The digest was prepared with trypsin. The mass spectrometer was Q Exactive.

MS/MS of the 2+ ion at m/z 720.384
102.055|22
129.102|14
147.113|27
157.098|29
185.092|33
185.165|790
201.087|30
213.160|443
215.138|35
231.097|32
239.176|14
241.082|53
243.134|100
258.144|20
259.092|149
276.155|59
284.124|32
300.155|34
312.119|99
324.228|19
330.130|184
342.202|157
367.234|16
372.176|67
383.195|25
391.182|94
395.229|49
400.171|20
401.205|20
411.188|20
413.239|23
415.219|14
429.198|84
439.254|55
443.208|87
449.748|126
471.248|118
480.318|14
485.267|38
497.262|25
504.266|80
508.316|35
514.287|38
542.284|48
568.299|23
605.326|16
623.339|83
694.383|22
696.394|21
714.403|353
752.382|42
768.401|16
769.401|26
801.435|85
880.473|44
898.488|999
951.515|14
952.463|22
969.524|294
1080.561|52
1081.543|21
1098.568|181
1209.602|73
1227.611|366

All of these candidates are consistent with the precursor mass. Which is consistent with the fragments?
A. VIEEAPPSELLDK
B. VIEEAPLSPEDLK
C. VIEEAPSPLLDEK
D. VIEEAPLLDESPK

Pick C, VIEEAPSPLLDEK.

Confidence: 0.99
Peak annotations:
102.06  E immonium
129.10  y1-H2O
147.11  y1
157.10  PS-CO internal
185.09  PS internal
185.17  a2
201.09  EA internal
213.16  b2
215.14  IE-CO internal
231.10  EE-CO internal
241.08  EE-H2O internal
243.13  IE internal
258.14  y2-H2O
259.09  EE internal
276.16  y2
312.12  EEA-H2O internal
324.23  PLL internal
330.13  EEA internal
342.20  b3
372.18  IEE internal
391.18  y3
395.23  PSPL internal
439.25  PLLD internal
449.75  y8^2
471.25  b4
485.27  y9^2
504.27  y4
508.32  PSPLL internal
514.29  a5
542.28  b5
568.30  PLLDE internal
623.34  PSPLLD internal
696.39  y6-H2O
714.40  y6
801.44  y7
880.47  y8-H2O
898.49  y8
951.52  y9-H2O
969.52  y9
1080.56  y10-H2O
1081.54  y10-NH3
1098.57  y10
1209.60  y11-H2O
1227.61  y11